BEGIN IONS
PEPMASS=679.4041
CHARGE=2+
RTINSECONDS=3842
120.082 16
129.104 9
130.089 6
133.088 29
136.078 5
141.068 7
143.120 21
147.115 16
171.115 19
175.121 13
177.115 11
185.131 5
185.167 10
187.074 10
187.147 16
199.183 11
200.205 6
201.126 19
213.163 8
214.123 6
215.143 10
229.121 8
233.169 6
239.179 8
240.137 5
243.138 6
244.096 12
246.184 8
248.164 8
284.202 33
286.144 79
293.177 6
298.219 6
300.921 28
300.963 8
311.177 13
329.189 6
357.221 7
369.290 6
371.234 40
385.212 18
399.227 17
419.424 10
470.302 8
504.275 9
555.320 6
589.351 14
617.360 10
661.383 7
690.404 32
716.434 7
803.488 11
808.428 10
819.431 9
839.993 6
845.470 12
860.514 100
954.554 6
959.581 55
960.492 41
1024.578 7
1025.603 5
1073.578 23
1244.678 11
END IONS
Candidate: LGDIVGITGLLMR
Match confidence: firm
Molecular formula: C60H108N16O17S
Share of listed intensity explained: 47%
Bond coverage: 8 of 12
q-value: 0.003
Source protein: Lysine--tRNA ligase (lysS, A0A291BXU3)
Neutral mass: 1356.794 Da
Residues the ladder does not order: L1-G2, G9-M12
Assigned peaks: [(175.121, "y1"), (589.351, "y5"), (690.404, "y6"), (803.488, "y7"), (860.514, "y8"), (959.581, "y9"), (171.115, "b2"), (286.144, "b3"), (399.227, "b4"), (555.320, "b6"), (143.120, "a2"), (371.234, "a4"), (284.202, "int. GLL"), (385.212, "int. GDIV")]

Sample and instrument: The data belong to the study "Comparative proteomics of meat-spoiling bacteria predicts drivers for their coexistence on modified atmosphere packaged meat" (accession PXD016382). The sample: material: bacterial cells; medium: meat simulation medium; time: exponential growth phase. The proteins had been digested by trypsin. Spectra were acquired by HCD fragmentation; the instrument was Q Exactive HF-X.